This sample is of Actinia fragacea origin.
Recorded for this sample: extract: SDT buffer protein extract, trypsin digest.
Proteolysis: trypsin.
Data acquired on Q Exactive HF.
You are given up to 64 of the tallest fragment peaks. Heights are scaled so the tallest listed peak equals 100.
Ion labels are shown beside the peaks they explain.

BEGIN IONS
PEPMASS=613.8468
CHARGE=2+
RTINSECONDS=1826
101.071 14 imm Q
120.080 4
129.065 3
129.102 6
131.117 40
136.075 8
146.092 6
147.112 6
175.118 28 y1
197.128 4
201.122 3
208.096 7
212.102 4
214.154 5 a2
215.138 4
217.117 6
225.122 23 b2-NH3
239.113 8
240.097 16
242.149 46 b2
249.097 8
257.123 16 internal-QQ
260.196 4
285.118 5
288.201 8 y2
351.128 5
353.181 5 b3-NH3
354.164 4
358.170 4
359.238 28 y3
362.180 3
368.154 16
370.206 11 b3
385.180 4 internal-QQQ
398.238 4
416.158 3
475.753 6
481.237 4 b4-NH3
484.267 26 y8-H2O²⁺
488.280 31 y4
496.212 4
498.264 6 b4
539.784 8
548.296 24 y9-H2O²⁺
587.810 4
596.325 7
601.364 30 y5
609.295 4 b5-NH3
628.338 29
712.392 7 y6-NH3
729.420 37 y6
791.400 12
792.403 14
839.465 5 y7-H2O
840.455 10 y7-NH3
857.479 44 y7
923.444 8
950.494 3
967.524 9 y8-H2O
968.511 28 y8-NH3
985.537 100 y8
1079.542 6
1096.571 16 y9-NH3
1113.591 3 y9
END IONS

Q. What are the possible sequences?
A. LQQQQLEALR - secure, 99%

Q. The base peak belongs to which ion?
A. m/z 985.537 = y8; the last 8 residues (QQQLEALR), charge 1+.